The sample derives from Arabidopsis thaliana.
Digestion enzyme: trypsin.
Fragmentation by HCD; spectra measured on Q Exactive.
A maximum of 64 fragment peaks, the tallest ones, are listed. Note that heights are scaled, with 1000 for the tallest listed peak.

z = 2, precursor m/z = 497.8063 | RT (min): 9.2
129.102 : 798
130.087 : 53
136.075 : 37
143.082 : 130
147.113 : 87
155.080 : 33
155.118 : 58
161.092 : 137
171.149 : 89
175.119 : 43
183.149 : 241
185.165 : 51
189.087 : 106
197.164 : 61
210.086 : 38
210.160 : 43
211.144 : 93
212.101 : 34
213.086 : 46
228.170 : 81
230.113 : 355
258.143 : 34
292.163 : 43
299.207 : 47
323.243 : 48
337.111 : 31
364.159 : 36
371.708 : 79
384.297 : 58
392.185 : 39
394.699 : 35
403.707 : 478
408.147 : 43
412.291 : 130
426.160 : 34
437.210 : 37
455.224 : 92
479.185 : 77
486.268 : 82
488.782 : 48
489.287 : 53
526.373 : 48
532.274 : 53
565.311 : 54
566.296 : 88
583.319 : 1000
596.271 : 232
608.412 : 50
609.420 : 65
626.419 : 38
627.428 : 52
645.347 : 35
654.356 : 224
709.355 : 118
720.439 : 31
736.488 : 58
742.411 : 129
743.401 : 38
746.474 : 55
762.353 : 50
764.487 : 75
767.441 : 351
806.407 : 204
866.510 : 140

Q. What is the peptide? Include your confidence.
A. KVLAPPNQK, firm, 99%

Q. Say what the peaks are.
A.
y1-H2O 129.10
y1-NH3 130.09
y1 147.11
b2-H2O 210.16
b2-NH3 211.14
b2 228.17
y2-NH3 258.14
y5++ 292.16
b3-H2O 323.24
a4 384.30
b4 412.29
int PPNQ 437.21
y4 486.27
precursor-NH3++ 489.29
y5-NH3 566.30
y5 583.32
y6 654.36
b7 720.44
y7 767.44
y8 866.51

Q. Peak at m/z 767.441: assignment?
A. At m/z 767.441: y7, corresponding to the last 7 residues (LAPPNQK), charge 1+.

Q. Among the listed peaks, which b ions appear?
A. b2, b4 and b7.